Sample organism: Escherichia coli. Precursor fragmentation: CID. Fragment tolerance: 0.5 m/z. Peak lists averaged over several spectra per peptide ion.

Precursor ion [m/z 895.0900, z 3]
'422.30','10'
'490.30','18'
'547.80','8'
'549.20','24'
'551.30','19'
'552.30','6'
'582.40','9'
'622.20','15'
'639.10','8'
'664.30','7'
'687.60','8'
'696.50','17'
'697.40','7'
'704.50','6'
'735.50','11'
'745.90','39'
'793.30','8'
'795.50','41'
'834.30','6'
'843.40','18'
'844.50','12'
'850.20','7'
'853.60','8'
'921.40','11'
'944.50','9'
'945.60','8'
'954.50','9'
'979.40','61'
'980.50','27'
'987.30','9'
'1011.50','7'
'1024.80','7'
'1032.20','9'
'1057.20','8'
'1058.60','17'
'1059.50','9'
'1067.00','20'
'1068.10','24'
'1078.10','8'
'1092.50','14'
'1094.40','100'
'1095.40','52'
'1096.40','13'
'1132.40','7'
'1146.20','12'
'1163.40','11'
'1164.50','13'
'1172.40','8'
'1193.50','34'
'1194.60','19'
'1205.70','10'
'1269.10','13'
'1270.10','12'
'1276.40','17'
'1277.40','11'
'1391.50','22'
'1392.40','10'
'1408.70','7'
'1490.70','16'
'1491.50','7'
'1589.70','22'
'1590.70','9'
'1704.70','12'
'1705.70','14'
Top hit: YTQGVDEQGNAIDVVDPM(ox)LAEFQK (99%)
Mods: oxidation on M18
Calculated monoisotopic mass: 2682.2483 Da
Backbone bonds with an ion: 17 of 23
Source protein: D-mannonate oxidoreductase (uxuB, P39160)
Protein positions: 409-432
Labelled peaks: 422.30 y3, 551.30 y4, 622.20 y5, 979.40 y8, 490.30 y8++, 1094.40 y9, 547.80 y9++, 1193.50 y10, 704.50 y12++, 1705.70 y15, 853.60 y15++, 1068.10 y19++, 1146.20 y21++, 549.20 b5, 664.30 b6, 793.30 b7, 921.40 b8, 1092.50 b10, 1163.40 b11, 1276.40 b12, 639.10 b12++, 1391.50 b13, 696.50 b13++, 1490.70 b14, 745.90 b14++, 1589.70 b15, 795.50 b15++, 1704.70 b16, 1067.00 b20++, 1269.10 b23++, 552.30 y4 iso1, 980.50 y8 iso1, 1095.40 y9 iso1, 1194.60 y10 iso1, 1277.40 b12 iso1, 1392.40 b13 iso1, 1491.50 b14 iso1, 1590.70 b15 iso1